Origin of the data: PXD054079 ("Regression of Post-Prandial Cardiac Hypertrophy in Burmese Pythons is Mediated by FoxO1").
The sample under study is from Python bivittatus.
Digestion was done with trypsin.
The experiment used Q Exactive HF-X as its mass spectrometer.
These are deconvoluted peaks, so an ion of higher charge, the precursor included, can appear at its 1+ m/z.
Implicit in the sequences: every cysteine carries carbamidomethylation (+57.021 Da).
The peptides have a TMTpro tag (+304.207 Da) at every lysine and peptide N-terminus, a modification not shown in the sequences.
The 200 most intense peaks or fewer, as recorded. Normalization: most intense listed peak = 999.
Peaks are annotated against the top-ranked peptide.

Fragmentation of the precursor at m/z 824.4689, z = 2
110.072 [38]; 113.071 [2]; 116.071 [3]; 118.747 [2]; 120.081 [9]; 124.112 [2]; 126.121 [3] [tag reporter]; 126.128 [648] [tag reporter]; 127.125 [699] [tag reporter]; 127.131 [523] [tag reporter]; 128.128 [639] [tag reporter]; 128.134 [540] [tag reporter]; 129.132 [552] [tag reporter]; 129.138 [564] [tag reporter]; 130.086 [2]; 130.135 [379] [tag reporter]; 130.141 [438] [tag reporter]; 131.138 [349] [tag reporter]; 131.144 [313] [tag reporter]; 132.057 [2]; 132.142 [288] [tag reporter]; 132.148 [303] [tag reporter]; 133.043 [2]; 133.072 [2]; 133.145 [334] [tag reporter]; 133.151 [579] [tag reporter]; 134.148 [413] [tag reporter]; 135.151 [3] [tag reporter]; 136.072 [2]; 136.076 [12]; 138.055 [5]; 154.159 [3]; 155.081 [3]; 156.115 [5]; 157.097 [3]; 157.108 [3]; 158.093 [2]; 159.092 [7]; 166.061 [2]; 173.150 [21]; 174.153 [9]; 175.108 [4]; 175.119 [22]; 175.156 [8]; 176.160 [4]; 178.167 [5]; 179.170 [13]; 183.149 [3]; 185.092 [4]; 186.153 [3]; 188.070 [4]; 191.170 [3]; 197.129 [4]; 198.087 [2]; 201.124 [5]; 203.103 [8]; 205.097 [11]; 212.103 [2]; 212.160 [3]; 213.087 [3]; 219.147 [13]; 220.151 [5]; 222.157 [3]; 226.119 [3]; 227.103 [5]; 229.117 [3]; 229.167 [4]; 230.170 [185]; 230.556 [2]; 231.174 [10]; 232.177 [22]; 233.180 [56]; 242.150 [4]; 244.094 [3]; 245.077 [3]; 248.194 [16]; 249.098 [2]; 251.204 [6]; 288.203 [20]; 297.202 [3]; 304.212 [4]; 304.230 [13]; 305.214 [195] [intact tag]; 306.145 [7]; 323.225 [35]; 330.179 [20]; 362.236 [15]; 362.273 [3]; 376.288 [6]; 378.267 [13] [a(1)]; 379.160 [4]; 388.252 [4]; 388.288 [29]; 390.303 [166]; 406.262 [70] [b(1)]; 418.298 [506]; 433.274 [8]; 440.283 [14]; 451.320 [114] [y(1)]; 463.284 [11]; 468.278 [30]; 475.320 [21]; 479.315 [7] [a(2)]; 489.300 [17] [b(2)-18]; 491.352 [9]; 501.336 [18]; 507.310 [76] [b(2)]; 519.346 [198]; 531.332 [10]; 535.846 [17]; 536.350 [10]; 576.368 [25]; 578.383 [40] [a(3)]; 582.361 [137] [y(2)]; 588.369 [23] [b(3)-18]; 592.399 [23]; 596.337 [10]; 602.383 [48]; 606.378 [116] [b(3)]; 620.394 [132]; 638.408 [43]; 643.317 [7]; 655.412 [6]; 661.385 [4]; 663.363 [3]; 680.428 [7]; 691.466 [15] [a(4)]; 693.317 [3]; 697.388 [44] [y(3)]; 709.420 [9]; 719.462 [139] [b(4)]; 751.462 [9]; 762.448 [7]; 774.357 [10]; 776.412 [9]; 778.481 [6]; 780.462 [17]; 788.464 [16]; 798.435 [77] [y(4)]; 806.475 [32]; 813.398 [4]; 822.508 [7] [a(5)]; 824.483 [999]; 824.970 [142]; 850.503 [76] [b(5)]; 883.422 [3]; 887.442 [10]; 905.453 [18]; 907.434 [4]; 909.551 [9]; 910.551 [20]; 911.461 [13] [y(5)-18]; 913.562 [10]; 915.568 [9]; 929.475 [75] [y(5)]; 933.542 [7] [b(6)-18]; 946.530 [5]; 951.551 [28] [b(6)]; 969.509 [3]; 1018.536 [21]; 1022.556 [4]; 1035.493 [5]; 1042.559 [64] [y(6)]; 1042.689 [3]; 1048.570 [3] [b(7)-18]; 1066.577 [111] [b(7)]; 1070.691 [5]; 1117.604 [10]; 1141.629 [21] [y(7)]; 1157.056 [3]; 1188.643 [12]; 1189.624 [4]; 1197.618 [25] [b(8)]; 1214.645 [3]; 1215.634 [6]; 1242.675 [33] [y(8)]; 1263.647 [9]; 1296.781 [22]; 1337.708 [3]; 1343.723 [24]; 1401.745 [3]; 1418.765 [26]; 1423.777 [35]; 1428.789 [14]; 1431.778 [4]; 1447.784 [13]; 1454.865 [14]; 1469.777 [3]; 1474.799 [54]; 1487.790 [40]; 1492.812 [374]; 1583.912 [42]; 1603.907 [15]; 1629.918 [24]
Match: TTVLMTDMK
Match confidence: 99%
Mods: only the fixed ones | Formula: C59[13C]14H128N12[15N]4O21S2 | Calculated monoisotopic mass: 1646.9232 Da | Precursor error: +0.0 ppm | From protein: 2-iminobutanoate/2-iminopropanoate deaminase (RIDA, A0A9F2QW89) | Position in protein: 79-87 | Species: Python bivittatus | Measured neutral mass: 1646.923 Da